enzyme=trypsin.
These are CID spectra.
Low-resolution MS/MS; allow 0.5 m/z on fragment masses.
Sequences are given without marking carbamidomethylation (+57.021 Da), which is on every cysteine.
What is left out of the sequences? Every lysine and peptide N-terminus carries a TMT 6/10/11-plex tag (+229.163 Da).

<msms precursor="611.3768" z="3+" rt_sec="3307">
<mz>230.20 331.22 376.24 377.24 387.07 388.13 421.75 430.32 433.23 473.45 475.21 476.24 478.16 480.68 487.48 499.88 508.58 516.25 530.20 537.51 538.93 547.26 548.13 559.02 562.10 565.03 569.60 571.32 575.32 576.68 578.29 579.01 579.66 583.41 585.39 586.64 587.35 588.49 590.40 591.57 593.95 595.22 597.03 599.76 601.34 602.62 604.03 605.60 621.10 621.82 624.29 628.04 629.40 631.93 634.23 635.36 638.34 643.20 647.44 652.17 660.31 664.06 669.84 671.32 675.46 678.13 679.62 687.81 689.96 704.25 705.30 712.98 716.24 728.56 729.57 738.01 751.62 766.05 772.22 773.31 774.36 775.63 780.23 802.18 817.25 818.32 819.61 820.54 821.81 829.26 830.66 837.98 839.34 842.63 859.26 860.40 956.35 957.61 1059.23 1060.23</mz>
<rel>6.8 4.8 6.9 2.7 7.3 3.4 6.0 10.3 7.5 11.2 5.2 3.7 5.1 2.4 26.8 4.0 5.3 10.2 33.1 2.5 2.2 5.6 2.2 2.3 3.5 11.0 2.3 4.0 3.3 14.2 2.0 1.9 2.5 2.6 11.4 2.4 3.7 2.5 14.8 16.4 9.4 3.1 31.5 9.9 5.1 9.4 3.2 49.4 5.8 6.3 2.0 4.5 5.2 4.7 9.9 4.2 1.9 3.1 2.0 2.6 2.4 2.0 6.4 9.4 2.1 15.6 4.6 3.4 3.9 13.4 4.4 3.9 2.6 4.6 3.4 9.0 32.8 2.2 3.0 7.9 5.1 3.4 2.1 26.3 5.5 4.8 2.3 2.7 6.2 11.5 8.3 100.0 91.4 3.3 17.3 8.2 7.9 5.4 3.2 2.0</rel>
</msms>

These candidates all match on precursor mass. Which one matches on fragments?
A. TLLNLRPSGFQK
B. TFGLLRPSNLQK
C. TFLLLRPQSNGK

C

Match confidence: firm
Peaks accounted for:
376.24,y1
433.23,y2
547.26,y3
634.23,y4
859.26,y6
430.32,y6 2+
565.03,y8 2+
678.13,y10 2+
751.62,y11 2+
331.22,b1
478.16,b2
704.25,b4
487.48,b6 2+
599.76,b8 2+
530.20,y3-NH3
605.60,precursor-H2O 3+
548.13,y3 13C
635.36,y4 13C
705.30,b4 13C
860.40,y6 13C